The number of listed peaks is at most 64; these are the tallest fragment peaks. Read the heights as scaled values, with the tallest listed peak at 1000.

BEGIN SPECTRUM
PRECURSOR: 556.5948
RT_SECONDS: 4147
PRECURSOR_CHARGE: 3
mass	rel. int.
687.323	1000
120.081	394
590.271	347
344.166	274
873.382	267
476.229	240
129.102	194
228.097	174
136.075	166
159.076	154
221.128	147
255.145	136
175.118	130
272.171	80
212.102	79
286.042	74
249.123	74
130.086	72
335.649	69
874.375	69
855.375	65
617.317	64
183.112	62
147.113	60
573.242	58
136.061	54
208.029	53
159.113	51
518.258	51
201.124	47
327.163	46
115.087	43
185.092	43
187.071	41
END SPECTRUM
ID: ASSVTTFTGEPNTCPR
Probability correct: 90%
Also possible: none found
Modified residues: none; Calculated monoisotopic mass: 1666.7621 Da; Matched intensity: 80%; Bond coverage: 7 of 15; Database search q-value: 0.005; Organism: Macaca mulatta; Order taken from the database: A1-S2, S3-T8, G9-E10, T13-C14
Peak identities: {"y6": 687.323, "F immonium": 120.081, "y5": 590.271, "y6^2": 344.166, "y8": 873.382, "y4": 476.229, "b3-H2O": 228.097, "b2": 159.076, "internal TF-CO": 221.128, "y2-NH3": 255.145, "y1": 175.118, "y2": 272.171, "internal PN": 212.102, "internal TF": 249.123, "y6-NH3^2": 335.649, "y8-H2O": 855.375, "internal VT-H2O": 183.112, "y5-NH3": 573.242, "internal VT": 201.124, "b4-H2O": 327.163, "internal GE": 187.071}

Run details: Organisms in this study: Macaca mulatta and Rattus norvegicus. The digest was prepared with trypsin. Mass spectrometer: Q Exactive.